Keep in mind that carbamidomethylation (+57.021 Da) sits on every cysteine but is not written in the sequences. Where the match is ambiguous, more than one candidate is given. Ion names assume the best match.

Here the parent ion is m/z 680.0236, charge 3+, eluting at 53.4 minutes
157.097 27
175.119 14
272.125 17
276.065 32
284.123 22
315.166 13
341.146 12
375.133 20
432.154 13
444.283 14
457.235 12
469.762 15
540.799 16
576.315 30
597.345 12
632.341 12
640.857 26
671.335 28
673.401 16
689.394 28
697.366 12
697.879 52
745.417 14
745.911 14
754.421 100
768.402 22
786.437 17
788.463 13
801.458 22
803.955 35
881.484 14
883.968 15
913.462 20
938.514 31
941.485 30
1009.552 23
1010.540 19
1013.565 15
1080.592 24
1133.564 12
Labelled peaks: 175.12 = y1 +R, 673.40 = y6, 801.46 = y7 +Q, 938.51 = y8 +H, 469.76 = y8++, 1009.55 = y9 +A, 1080.59 = y10 +A, 540.80 = y10++, 597.35 = y11++ +L, 640.86 = y12++ +S, 697.88 = y13++ +N, 754.42 = y14++ +L, 803.96 = y15++ +V, 883.97 = y16++ +C, 941.49 = y17++ +D, 157.10 = b2 +GV, 272.13 = b3 +D, 432.15 = b4 +C, 632.34 = y12-NH3++, 745.42 = y14-H2O++, 745.91 = y14-NH3++, 276.07 = int(DC), 315.17 = int(LNS), 375.13 = int(VDC)
Ranked matches:
1. GVDCVLNSLAAHQLQASVR [99%]
Elemental formula: C85H144N28O28S
Theoretical neutral mass: 2037.0426 Da
Error: +3.1 ppm
Share of listed intensity explained: 67%
Bonds covered: 13 of 18
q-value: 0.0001
Protein match: Fatty acid synthase (PSYICH_LOCUS15116, A0A9P0DBQ1)
Protein positions: 1631-1649
Taxon: Psylliodes chrysocephalus
Order not fixed by the main ion series: G1-V2, L14-V18

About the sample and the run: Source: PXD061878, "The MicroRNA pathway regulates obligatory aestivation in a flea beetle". Sample source (organism): Psylliodes chrysocephalus. Sample conditions: material: whole body, adult females (pool of 4). The protease here was trypsin. Fragment spectra were generated by HCD and measured on Q Exactive.